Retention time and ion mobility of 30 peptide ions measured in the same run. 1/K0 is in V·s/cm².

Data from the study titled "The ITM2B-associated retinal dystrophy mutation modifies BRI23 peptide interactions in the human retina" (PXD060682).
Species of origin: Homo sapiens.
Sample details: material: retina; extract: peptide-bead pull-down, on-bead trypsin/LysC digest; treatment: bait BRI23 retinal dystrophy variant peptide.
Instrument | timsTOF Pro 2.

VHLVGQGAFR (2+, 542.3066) RT 15.7 min; 1/K0 = 0.885
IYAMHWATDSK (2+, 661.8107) RT 20.9 min; 1/K0 = 0.991
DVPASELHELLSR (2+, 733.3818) RT 33.9 min; 1/K0 = 1.083
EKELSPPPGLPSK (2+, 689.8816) RT 16.6 min; 1/K0 = 0.984
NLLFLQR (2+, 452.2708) RT 32.0 min; 1/K0 = 0.803
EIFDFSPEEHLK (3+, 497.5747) RT 31.0 min; 1/K0 = 0.828
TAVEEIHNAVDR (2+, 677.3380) RT 16.3 min; 1/K0 = 1.007
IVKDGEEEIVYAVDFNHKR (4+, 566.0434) RT 26.8 min; 1/K0 = 0.854
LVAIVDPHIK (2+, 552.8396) RT 22.8 min; 1/K0 = 0.926
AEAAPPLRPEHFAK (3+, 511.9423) RT 14.0 min; 1/K0 = 0.787
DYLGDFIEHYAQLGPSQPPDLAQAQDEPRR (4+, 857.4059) RT 41.7 min; 1/K0 = 1.072
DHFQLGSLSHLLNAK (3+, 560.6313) RT 35.2 min; 1/K0 = 0.870
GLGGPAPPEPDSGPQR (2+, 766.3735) RT 14.7 min; 1/K0 = 1.008
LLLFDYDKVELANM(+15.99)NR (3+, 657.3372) RT 37.8 min; 1/K0 = 0.917
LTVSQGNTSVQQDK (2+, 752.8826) RT 10.0 min; 1/K0 = 1.018
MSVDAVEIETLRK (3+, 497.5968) RT 27.3 min; 1/K0 = 0.836
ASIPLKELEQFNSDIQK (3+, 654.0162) RT 34.8 min; 1/K0 = 0.907
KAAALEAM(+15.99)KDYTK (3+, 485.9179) RT 15.0 min; 1/K0 = 0.822
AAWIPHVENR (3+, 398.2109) RT 19.6 min; 1/K0 = 0.789
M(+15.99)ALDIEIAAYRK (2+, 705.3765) RT 31.1 min; 1/K0 = 1.031
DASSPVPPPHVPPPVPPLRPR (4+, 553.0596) RT 27.3 min; 1/K0 = 0.893
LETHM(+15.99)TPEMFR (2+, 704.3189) RT 23.2 min; 1/K0 = 0.994
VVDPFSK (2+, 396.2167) RT 18.8 min; 1/K0 = 0.768
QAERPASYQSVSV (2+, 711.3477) RT 15.8 min; 1/K0 = 0.979
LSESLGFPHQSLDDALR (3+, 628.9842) RT 31.0 min; 1/K0 = 0.869
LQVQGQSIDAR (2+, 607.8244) RT 14.5 min; 1/K0 = 0.934
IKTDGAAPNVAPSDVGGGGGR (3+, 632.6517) RT 13.2 min; 1/K0 = 0.852
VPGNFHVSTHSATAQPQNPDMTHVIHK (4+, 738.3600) RT 17.0 min; 1/K0 = 1.006
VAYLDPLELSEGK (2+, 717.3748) RT 34.9 min; 1/K0 = 1.052
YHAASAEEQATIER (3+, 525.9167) RT 10.0 min; 1/K0 = 0.816